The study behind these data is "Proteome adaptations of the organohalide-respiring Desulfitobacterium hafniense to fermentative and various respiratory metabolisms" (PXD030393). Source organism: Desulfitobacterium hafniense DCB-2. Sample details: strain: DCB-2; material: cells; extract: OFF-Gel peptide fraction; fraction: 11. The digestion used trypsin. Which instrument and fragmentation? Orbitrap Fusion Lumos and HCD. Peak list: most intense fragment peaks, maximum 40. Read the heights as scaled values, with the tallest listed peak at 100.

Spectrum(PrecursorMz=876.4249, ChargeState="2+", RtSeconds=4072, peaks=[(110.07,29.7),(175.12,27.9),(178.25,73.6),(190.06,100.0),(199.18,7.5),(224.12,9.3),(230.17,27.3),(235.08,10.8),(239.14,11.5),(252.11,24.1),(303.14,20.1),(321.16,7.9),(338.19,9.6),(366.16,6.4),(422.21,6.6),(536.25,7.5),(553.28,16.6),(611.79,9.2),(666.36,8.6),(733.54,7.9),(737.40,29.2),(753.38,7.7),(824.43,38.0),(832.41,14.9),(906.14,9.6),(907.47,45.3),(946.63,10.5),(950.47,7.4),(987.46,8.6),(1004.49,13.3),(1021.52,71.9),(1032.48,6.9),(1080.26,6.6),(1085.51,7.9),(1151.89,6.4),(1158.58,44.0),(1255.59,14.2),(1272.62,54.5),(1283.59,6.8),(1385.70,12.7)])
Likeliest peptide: [+42.0106]-M[+15.9949]IINHNM[+15.9949]SAINTYR 99%
Monoisotopic mass: 1750.8131 Da | Precursor mass error: +12.6 ppm | Matched intensity: 67% | Bonds covered: 10 of 13 | Source protein: Flagellin (Dhaf_4189, B8FTV4) | Location: 1-14 | Precursor neutral mass: 1750.835 Da
Matched peaks: 110.07 immonium H, 175.12 y1+, 190.06 b1+, 239.14 b2-CH4SO+, 303.14 b2+, 321.16 y2-NH3+, 338.19 y2+, 366.16 int(NHN), 422.21 y3-NH3+, 536.25 y4-NH3+, 553.28 y4+, 611.79 y10++, 666.36 y5+, 737.40 y6+, 824.43 y7+, 907.47 y8-CH4SO+, 1021.52 y9-CH4SO+, 1085.51 y9+, 1158.58 y10-CH4SO+, 1272.62 y11-CH4SO+, 1385.70 y12-CH4SO+